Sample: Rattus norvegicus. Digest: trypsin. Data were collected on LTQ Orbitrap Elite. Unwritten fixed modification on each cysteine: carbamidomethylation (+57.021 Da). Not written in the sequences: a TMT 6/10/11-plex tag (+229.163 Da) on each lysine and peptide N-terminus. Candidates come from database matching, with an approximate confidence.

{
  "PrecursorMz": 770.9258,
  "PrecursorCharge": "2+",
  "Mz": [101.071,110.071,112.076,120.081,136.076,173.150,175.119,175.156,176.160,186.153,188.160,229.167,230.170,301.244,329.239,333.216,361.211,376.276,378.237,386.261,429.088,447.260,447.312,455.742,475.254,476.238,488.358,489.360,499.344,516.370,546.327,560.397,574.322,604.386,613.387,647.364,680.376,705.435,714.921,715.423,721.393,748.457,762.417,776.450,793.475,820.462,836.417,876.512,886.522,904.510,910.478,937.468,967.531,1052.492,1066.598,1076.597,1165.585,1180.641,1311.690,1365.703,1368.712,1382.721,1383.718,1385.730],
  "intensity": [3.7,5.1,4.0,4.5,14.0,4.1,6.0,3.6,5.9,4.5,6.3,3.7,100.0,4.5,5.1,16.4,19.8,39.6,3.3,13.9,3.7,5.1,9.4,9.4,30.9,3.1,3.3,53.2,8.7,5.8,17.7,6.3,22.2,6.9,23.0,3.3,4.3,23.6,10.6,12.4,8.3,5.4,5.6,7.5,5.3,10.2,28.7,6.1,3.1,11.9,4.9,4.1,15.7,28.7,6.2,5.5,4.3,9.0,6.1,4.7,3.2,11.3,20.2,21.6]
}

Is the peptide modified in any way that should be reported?
Negative.

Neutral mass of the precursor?
1539.837 Da, where the mass equals 2 times (m/z − 1.00728).

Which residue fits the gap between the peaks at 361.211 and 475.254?
The separation is 114.043, consistent with asparagine (N) at residue mass 114.043.

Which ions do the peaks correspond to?
376.276 y1 +K | 489.360 y2 +L | 604.386 y3 +D | 705.435 y4 +T | 820.462 y5 +D | 967.531 y6 +F | 1066.598 y7 +V | 1180.641 y8 +N | 361.211 b1 +M | 475.254 b2 +N | 574.322 b3 +V | 721.393 b4 +F | 836.417 b5 +D | 937.468 b6 +T | 1052.492 b7 +D | 1165.585 b8 +L | 333.216 a1 | 447.260 a2 | 546.327 a3 | 762.417 precursor-NH3(2+) | 120.081 imm F | 230.170 whole tag

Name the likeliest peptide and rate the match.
{"MNVFDTDLK": 0.99}